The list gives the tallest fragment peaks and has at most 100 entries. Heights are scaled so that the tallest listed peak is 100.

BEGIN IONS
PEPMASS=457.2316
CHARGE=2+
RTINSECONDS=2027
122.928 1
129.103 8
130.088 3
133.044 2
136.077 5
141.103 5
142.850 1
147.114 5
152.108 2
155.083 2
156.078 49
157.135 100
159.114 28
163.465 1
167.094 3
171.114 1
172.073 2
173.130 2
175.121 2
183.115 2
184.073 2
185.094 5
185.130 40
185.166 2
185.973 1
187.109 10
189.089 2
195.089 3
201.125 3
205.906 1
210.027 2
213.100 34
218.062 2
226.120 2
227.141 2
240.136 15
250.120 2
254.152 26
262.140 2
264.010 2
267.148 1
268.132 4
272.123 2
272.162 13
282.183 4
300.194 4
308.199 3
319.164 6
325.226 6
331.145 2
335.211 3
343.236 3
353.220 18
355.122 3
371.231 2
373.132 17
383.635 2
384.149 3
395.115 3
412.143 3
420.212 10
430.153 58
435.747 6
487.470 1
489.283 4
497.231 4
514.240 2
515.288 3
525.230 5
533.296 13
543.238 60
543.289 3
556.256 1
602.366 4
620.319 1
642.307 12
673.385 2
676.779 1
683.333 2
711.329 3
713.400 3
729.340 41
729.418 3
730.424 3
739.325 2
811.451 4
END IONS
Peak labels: 133.044 -> Imm-C(cam); 156.078 -> y1; 157.135 -> a2; 159.114 -> internal-SV-CO; 171.114 -> internal-LG; 173.130 -> internal-LS-CO; 183.115 -> internal-LS-H2O; 185.130 -> b2; 187.109 -> internal-SV; 195.089 -> y2-H2O; 201.125 -> internal-LS; 213.100 -> y2; 218.062 -> internal-GC[Carbamidomethyl]; 254.152 -> b3-H2O; 272.123 -> y5²⁺; 272.162 -> b3; 282.183 -> internal-LSV-H2O; 300.194 -> internal-LSV; 331.145 -> internal-LGC[Carbamidomethyl]; 343.236 -> a4; 353.220 -> b4-H2O; 355.122 -> y3-H2O; 371.231 -> b4; 373.132 -> y3; 412.143 -> y4-H2O; 430.153 -> y4; 543.238 -> y5; 642.307 -> y6; 711.329 -> y7-H2O; 729.340 -> y7
Best candidate: ALSVLGC[Carbamidomethyl]GH
ID confidence: very high
Molecular formula: C38H64N12O12S
Calculated mass: 912.4487 Da
Precursor mass error: -0.1 ppm
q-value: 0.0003
Precursor neutral mass: 912.449 Da
Cleavage: one end was not made by the enzyme
Order not fixed by the main ion series: A1-L2

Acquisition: The proteins were cleaved with trypsin. The instrument was Orbitrap Exploris 480, and the fragmentation method was HCD.